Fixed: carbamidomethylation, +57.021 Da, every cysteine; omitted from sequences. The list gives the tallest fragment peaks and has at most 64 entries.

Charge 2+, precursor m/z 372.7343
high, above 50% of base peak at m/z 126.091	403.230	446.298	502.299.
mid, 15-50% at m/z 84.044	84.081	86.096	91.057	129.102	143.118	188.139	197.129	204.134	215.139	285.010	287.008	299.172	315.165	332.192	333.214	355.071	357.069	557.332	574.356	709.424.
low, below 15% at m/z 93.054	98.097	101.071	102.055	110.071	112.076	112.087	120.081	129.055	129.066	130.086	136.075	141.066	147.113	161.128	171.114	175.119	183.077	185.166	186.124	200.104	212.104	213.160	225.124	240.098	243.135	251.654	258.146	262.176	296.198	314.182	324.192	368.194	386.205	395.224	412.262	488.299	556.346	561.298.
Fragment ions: 147.113 = y1 +K; 446.298 = y4 +SLV; 574.356 = y5 +Q; 171.114 = b2 +IG; 299.172 = b3 +Q; 386.205 = b4 +S; 129.102 = y1-H2O; 130.086 = y1-NH3; 215.139 = y4-NH3++; 556.346 = y5-H2O; 557.332 = y5-NH3; 368.194 = b4-H2O; 143.118 = a2; 84.044 = imm. Q-NH3; 84.081 = imm. K-NH3; 86.096 = imm. L/I; 101.071 = imm. Q
Potential peptides:
- IGQSLVK, probability 0.80

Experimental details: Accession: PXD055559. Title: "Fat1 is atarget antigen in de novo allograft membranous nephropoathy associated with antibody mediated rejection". The sample was taken from Homo sapiens. The study searched for the target antigen of PLA2R-negative de novo membranous nephropathy in kidney allografts by laser microdissection of glomeruli and mass spectrometry. Glomeruli from de novo membranous nephropathy cases with concurrent antibody-mediated rejection were analysed. Recorded for this sample: material: kidney allograft glomeruli (laser-microdissected, FFPE). The proteins underwent trypsin digestion. Which instrument? Q Exactive.